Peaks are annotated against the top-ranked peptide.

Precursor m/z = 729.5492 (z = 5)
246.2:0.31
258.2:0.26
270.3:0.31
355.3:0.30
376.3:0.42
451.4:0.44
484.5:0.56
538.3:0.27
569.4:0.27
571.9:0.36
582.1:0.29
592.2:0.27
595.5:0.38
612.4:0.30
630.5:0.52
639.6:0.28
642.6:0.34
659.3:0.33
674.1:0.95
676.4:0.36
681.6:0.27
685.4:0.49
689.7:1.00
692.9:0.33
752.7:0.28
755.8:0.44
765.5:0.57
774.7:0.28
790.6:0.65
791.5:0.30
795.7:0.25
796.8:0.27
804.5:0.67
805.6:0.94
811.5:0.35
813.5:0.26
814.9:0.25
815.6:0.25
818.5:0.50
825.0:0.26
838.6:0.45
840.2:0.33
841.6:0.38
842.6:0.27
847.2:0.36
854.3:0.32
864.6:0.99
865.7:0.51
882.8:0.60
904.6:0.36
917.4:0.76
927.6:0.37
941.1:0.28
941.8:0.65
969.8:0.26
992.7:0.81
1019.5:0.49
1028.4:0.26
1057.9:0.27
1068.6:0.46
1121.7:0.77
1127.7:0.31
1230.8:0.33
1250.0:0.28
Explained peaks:
- y2-NH3, 258.2
- b2, 270.3
- y3, 376.3
- b4, 484.5
- b5, 612.4
- y5, 676.4
- b13²⁺, 765.5
- y6, 790.6
- y6 M+1, 791.5
- b7-H2O or y13-H2O²⁺, 795.7
- b7, 813.5
- y21³⁺, 840.2
- b14²⁺, 847.2
- b15²⁺ or y22³⁺, 882.8
- y7, 927.6
- y15²⁺, 941.1
- b16²⁺, 969.8
- b17²⁺, 1019.5
- b18²⁺, 1068.6
- b9, 1127.7
Leading candidate: LRVDKNSWQEGDTYAC(+71.04)VVMHEALHNHYTQK - 0.70

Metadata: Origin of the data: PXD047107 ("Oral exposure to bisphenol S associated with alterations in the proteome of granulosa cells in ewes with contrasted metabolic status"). Species: Ovis aries. Conditions of this sample: strain: Ile-de-France; material: granulosa cells from preovulatory follicles; fraction: gel band 3. Cleavage enzyme: trypsin. Recorded on LTQ Orbitrap Velos. Fragments were measured at unit resolution, so match them within 0.5 m/z.